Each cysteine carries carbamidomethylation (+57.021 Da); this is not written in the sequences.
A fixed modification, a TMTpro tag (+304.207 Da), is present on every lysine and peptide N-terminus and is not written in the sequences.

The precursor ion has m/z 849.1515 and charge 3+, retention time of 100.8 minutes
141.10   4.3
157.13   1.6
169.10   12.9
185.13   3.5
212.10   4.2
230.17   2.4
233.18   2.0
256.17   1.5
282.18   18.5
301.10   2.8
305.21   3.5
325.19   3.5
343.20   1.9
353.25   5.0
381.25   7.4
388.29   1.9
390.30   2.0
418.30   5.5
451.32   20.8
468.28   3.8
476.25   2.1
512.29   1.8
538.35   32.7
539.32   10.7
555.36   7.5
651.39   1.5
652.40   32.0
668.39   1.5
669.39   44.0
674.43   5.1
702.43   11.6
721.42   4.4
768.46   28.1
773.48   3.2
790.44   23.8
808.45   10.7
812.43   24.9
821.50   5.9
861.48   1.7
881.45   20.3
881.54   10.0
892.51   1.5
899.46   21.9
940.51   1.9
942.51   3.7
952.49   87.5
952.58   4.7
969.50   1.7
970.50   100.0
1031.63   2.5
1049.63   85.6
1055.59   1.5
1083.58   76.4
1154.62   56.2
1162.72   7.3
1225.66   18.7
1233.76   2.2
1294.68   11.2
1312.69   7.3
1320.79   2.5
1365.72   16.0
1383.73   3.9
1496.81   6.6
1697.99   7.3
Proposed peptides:
- YAICSALAASALPALVMSK (prob. 99%)
Calculated monoisotopic mass: 2544.4305 Da | Precursor error: +0.9 ppm | Share of listed intensity explained: 87% | Bonds covered: 18 of 18 | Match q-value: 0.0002 | Protein's organism: Rattus norvegicus | Observed mass: 2544.433 Da | Order not fixed by the main ion series: none
Ions assigned:
970.50 → b6
952.49 → b6-H2O
1049.63 → y7
1083.58 → b7
1154.62 → b8
669.39 → y3
538.35 → y2
652.40 → b3
768.46 → y4
812.43 → b4
899.46 → b5
451.32 → y1
881.45 → b5-H2O
1225.66 → b9
282.18 → int ALP
1365.72 → b11-H2O
169.10 → int PA
1294.68 → b10-H2O
539.32 → b2
881.54 → y5
381.25 → int PALV
1312.69 → b10
1162.72 → y8
1496.81 → b12
952.58 → y6
141.10 → int PA-CO
1383.73 → b11
468.28 → b1
942.51 → a6
185.13 → int AI
305.21 → cleaved tag
1031.63 → y7-H2O
1320.79 → y10
1233.76 → y9
343.20 → int SALA
512.29 → int PALVM
157.13 → int AI-CO
256.17 → int ALA
651.39 → y3-H2O
1055.59 → a7

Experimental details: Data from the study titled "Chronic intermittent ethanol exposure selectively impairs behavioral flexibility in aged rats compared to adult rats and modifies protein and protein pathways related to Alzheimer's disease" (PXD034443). Species of origin: Rattus norvegicus. Experimental condition: material: hippocampus; time: aged (70 weeks old at start); tmt mix: ethanol gavage and water gavage rats; fraction: 6. The digestion used trypsin. The instrument was Q Exactive HF.